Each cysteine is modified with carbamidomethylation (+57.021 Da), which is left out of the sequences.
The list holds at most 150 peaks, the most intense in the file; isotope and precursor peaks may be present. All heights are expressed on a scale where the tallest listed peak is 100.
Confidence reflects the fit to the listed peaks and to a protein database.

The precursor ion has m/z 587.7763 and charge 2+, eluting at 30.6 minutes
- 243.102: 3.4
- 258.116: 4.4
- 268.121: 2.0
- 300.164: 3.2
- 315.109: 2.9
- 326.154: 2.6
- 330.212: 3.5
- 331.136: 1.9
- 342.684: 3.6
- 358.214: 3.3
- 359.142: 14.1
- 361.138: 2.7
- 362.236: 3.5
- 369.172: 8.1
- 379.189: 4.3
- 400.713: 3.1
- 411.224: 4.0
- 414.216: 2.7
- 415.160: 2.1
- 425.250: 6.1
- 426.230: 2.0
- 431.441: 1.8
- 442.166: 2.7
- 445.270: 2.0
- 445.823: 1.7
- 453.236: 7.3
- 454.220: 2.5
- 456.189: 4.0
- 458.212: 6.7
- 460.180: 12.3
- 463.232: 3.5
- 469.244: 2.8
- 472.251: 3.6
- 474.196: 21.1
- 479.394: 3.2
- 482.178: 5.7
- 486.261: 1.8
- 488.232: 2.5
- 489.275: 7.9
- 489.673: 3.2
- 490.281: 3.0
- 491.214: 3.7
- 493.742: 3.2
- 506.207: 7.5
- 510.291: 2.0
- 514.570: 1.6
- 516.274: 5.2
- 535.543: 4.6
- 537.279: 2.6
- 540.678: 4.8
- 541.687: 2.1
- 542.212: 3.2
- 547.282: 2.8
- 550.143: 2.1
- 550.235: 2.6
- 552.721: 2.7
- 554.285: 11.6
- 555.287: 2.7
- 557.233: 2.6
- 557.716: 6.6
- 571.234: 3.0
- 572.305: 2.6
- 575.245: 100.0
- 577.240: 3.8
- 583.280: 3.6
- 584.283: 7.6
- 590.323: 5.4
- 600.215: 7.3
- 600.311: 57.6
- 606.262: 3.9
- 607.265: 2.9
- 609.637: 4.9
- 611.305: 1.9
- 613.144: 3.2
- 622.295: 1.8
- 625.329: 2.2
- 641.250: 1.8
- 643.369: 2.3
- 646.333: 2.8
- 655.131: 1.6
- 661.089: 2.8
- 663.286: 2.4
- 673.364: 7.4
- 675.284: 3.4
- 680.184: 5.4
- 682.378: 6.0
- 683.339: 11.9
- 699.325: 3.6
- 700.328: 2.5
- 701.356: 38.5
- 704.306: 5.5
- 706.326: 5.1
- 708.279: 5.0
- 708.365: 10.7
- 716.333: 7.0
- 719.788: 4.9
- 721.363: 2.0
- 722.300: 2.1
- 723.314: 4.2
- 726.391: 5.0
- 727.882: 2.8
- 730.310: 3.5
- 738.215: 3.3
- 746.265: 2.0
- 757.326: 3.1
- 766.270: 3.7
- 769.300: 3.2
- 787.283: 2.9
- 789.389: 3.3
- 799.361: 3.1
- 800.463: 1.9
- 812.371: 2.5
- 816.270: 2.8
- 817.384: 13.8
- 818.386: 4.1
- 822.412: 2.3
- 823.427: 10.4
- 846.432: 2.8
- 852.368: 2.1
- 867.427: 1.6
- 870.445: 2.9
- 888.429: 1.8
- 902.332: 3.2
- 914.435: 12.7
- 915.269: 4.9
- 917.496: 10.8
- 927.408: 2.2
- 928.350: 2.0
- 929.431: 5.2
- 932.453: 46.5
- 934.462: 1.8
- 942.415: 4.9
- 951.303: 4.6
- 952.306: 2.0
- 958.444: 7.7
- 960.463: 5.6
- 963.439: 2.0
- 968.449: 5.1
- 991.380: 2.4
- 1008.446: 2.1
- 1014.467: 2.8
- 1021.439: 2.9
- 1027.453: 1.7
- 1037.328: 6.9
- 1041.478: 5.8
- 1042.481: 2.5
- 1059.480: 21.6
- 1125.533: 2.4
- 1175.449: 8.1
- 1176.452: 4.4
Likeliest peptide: GGQPLFTPCTP (prob. 99%)
Chemical formula: C52H79N13O16S
Calculated mass: 1173.5488 Da
Mass error: -9.2 ppm
Bonds covered: 6 of 10
From protein: C-1-tetrahydrofolate synthase, cytoplasmic (PDIGIT_LOCUS15398, A0A9W4UXH0)
Protein's organism: Periconia digitata
Neutral mass: 1173.538 Da
Order not fixed by the main ion series: G1-Q3, P4-L5, P8-C9
Explained peaks: 474.196 = y4, 575.245 = y5, 722.300 = y6, 932.453 = y8, 453.236 = b5, 600.311 = b6, 701.356 = b7, 958.444 = b9, 1059.480 = b10, 359.142 = y3-H2O, 456.189 = y4-H2O, 557.233 = y5-H2O, 704.306 = y6-H2O, 817.384 = y7-H2O, 914.435 = y8-H2O, 583.280 = b6-NH3, 683.339 = b7-H2O, 1041.478 = b10-H2O, 425.250 = a5, 673.364 = a7, 460.180 = int(TPCT), 716.333 = int(PLFTPC), 818.386 = y7-H2O isotope, 1042.481 = b10-H2O isotope

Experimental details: The sample material stems from Periconia digitata. Conditions of this sample: strain: Y3 (CNCM I-4278); material: mycelium. Digestion protease: trypsin. MS/MS acquired on timsTOF Pro.